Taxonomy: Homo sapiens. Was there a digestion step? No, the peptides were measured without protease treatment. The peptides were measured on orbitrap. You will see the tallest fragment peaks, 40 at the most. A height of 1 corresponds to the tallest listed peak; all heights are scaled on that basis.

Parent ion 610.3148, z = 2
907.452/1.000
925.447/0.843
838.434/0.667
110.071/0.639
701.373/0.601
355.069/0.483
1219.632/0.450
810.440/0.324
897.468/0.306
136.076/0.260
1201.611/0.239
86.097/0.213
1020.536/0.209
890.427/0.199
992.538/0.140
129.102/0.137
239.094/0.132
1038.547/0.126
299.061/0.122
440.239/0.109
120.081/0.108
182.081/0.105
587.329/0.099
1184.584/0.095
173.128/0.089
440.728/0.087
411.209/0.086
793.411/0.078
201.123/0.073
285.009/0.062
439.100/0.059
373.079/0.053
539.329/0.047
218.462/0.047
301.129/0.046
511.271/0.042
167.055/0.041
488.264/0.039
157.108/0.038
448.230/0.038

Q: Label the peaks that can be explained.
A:
182.08 → y1 +Y
587.33 → b5
701.37 → b6 +N
838.43 → b7 +H
1038.55 → b9 +SL
411.21 → b7-NH3²⁺
907.45 → b8-H2O
1020.54 → b9-H2O
810.44 → a7
173.13 → internal SL-CO
201.12 → internal SL
86.10 → L/I immonium
110.07 → H immonium
120.08 → F immonium
136.08 → Y immonium

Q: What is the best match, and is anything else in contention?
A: RSPVFNHSLY
Confidence: confident, 99%

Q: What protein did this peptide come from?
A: Mediator of RNA polymerase II transcription subunit 15 (MED15, Q96RN5), residues 630 to 639.

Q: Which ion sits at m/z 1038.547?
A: That's b9 at m/z 1038.547, in other words the first 9 residues (RSPVFNHSL), charge 1+.

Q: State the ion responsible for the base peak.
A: m/z 907.452 = b8-H2O; the first 8 residues (RSPVFNHS), charge 1+ after loss of water.